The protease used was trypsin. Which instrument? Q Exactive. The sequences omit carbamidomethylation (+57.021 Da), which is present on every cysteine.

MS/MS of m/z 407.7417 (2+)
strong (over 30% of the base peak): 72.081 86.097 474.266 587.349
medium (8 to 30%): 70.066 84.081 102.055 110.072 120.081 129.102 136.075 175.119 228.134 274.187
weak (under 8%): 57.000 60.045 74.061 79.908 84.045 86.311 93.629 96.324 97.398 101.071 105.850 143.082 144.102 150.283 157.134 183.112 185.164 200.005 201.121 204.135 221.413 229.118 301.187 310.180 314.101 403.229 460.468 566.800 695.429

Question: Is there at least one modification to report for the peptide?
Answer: No, none.

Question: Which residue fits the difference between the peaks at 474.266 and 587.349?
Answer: The difference is 113.083, which corresponds to leucine or isoleucine (L/I), residue mass 113.084.

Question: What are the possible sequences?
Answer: VQLALDR [very likely, 85%]

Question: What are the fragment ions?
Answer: 72.081 [imm V] | 84.045 [imm Q-NH3] | 86.097 [imm L/I] | 101.071 [imm Q] | 175.119 [y1] | 201.121 [int(LD-CO)] | 228.134 [b2] | 229.118 [int(LD)] | 403.229 [y3] | 474.266 [y4] | 587.349 [y5]

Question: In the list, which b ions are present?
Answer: b2.